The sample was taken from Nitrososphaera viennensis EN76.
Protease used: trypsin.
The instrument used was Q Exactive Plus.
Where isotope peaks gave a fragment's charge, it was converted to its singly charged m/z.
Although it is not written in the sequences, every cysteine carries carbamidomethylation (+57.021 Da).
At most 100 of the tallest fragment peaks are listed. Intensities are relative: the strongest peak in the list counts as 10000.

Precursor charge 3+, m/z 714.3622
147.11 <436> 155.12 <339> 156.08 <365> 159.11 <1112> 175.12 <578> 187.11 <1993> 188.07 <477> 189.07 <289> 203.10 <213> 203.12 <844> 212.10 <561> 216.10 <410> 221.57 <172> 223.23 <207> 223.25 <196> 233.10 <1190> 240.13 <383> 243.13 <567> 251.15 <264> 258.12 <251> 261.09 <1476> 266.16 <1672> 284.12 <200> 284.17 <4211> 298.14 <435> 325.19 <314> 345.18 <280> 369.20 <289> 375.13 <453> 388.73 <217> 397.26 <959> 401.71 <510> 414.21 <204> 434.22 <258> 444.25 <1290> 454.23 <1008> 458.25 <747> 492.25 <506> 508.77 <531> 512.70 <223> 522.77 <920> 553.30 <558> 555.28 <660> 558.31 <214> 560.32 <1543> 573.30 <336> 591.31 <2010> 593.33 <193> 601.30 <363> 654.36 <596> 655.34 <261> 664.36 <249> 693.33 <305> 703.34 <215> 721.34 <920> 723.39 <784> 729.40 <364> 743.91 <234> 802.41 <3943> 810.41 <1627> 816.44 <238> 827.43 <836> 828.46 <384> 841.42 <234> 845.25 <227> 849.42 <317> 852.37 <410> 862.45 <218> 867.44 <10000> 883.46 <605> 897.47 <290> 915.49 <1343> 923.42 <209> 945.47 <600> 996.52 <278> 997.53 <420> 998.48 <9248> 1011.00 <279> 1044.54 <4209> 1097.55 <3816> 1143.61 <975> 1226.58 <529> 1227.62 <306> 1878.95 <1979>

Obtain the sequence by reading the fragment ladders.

The precursor is at m/z 714.3622, its charge is 3+, and its neutral mass is 2140.065 Da.

Start at 19.018 (water plus a proton) and follow the y series from the C-terminus:
y1 147.11: +128.09 = K
y2 284.17: +137.06 = H
y3 397.26: +113.09 = L/I
y4 560.32: +163.06 = Y
y5 723.39: +163.07 = Y
y6 810.41: +87.02 = S
y7 867.44: +57.03 = G
y8 998.48: +131.04 = M
y9 1097.55: +99.07 = V
y10 1226.58: +129.03 = E
What is left from the last y ion to MH+: 914.49 = an unresolved gap

The b ions, taken from the N-terminus, build up from a proton (1.007):
b2 187.11: +186.10 = possibly S + V
b4 444.25: +257.14 = possibly E + K, or R + T
b5 591.31: +147.06 = F
b7 802.41: +211.10 = possibly N + P
b8 915.49: +113.08 = L/I
b9 1044.54: +129.05 = E
b10 1143.61: +99.07 = V

That gives <gap 186.10><gap 257.14>F<gap 211.10>LEVMGSYYLHK; these steps do not settle the rest. Read L as L or I.

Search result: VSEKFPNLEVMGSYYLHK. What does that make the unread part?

Gap 186.10 -> VS (186.100)
Gap 257.14 -> EK (257.138)
Gap 211.10 -> PN (211.096)
Whole peptide: calculated 2140.066 Da, measured 2140.065.

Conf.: 0.99
Interpreted peaks:
147.11  y1
159.11  a2
187.11  b2
189.07  int. MG
212.10  int. PN
243.13  int. LE
251.15  int. LH
266.16  y2-H2O
284.17  y2
298.14  b3-H2O
325.19  int. PNL
397.26  y3
401.71  b7++
414.21  int. YLH
434.22  y7++
444.25  b4
454.23  int. PNLE
458.25  b8++
492.25  int. SEKF
522.77  b9++
553.30  int. PNLEV
560.32  y4
573.30  b5-H2O
591.31  b5
723.39  y5
802.41  b7
810.41  y6
849.42  y14++
867.44  y7
915.49  b8
998.48  y8
1044.54  b9
1097.55  y9
1143.61  b10
1226.58  y10